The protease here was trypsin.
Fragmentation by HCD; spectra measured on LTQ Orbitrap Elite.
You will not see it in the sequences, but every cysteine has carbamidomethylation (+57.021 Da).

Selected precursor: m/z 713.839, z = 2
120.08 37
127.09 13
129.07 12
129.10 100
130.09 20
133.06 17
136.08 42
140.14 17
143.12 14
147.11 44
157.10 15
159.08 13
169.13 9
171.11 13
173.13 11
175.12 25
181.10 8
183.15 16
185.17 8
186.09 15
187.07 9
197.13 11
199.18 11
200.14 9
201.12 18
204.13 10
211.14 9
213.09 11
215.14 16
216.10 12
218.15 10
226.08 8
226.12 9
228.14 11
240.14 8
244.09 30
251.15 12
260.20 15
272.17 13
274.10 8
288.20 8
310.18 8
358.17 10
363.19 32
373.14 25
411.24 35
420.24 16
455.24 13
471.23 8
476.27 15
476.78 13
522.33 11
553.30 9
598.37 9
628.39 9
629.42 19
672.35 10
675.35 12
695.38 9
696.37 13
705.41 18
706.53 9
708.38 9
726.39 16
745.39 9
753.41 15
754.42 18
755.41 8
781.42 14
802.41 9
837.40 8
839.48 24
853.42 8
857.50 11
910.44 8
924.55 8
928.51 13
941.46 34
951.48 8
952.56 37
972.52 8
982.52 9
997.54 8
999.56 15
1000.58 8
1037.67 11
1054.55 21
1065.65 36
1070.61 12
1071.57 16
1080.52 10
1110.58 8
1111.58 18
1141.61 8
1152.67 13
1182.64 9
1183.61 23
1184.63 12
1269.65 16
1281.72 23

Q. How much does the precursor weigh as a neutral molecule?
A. In daltons, 1425.663, from (m/z − 1.00728) × 2.

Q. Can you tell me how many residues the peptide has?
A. 11 residues in total.

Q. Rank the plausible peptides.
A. DQELCCVYVIK [99%]

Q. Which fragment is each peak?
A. [(129.10, "y1-18"), (130.09, "y1-17"), (136.08, "imm. Y"), (147.11, "y1"), (216.10, "a2"), (226.08, "b2-18"), (244.09, "b2"), (260.20, "y2"), (373.14, "b3"), (471.23, "y7^2"), (522.33, "y4"), (781.42, "y6"), (941.46, "y7"), (1054.55, "y8")]

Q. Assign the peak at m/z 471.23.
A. Ion y7^2 is the peak at m/z 471.23: the last 7 residues (CCVYVIK), charge 2+.

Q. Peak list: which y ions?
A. y1, y2, y4, y6, y7 and y8.